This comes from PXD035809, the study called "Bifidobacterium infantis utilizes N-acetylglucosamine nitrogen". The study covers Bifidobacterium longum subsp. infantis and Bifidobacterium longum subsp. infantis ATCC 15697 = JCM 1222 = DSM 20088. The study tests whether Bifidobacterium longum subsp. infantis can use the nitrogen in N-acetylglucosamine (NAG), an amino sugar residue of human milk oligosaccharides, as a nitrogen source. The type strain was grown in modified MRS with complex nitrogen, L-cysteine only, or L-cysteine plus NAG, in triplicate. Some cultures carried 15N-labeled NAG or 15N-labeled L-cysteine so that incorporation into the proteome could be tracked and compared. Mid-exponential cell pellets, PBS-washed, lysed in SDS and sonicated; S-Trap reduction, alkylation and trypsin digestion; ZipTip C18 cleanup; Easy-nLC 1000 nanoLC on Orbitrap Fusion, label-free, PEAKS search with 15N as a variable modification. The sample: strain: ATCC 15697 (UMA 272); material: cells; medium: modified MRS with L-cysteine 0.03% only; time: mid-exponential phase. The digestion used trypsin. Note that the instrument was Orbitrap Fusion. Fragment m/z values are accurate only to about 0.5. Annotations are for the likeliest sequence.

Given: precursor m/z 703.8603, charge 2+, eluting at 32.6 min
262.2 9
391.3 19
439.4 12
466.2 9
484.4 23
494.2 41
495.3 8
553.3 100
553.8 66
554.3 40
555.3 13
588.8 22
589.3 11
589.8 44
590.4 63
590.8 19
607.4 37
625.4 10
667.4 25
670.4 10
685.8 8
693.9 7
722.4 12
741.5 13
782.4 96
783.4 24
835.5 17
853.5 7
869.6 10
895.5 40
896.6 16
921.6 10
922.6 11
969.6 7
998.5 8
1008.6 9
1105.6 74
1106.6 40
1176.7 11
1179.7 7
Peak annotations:
- y2, 262.2
- y3, 391.3
- y5, 667.4
- y6, 782.4
- y7, 895.5
- y8, 1008.6
- y9, 1105.6
- y9(2+), 553.3
- y10, 1176.7
- y10(2+), 588.8
- b6, 625.4
- b8, 853.5
- y7-H2O(2+), 439.4
- b5-H2O, 494.2
- b6-H2O, 607.4
- b7-H2O, 722.4
- b8-H2O, 835.5
- b9-H2O, 998.5
- a5, 484.4
- b5-H2O M+1, 495.3
- y6 M+1, 783.4
- y7 M+1, 896.6
- y9 M+1, 1106.6
Leading candidate: ETAPLLDIYESR, 0.99
PTMs: none; Chemical formula: C62H99N15O22; Theoretical neutral mass: 1405.7089 Da; Mass error: -2.0 ppm; Matched intensity: 66%; Bonds covered: 9 of 11; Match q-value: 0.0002; From protein: Adenylate kinase (adk, B7GNB9); Protein's organism: Bifidobacterium longum; Precursor neutral mass: 1405.706 Da